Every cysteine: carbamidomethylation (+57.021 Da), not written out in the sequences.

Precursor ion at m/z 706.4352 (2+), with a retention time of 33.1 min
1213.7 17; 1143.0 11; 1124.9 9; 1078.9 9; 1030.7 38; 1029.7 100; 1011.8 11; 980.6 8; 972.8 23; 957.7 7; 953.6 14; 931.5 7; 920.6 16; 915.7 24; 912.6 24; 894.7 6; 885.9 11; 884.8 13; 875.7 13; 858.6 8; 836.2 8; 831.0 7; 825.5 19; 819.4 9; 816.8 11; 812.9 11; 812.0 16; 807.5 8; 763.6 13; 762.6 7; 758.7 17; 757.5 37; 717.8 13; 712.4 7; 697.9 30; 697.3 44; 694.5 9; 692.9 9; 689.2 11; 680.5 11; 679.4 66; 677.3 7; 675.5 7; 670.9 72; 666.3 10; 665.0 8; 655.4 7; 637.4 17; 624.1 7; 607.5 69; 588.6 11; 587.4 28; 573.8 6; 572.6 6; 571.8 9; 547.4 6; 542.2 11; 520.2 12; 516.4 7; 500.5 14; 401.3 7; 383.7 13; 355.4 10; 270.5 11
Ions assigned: 401.3 = y3, 500.5 = y4, 587.4 = y5, 757.5 = y7, 858.6 = y8, 915.7 = y9, 972.8 = y10, 1029.7 = y11, 1143.0 = y12, 1213.7 = y13, 607.5 = y13(2+), 655.4 = b8, 712.4 = b9, 825.5 = b10, 912.6 = b11, 1124.9 = b13, 637.4 = b8-18, 694.5 = b9-18, 807.5 = b10-18, 894.7 = b11-18, 355.4 = a4, 1011.8 = b12 or y11-18, 697.3 = prec-18(2+), 1030.7 = y11 M+1
Call: VVALGGGTGLSVILR (99%)
Monoisotopic mass: 1410.8558 Da
Precursor mass error: -0.0 ppm
Observed mass: 1410.856 Da
Order taken from the database: L14-R15

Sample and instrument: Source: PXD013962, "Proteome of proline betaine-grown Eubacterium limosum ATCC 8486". Origin (species): Eubacterium limosum. The sample: strain: ATCC 8486; material: cells; medium: defined medium with 50 mM proline betaine; treatment: growth substrate proline betaine. The protease here was trypsin. Acquired on Orbitrap Fusion. Low-resolution MS/MS; allow 0.5 m/z on fragment masses.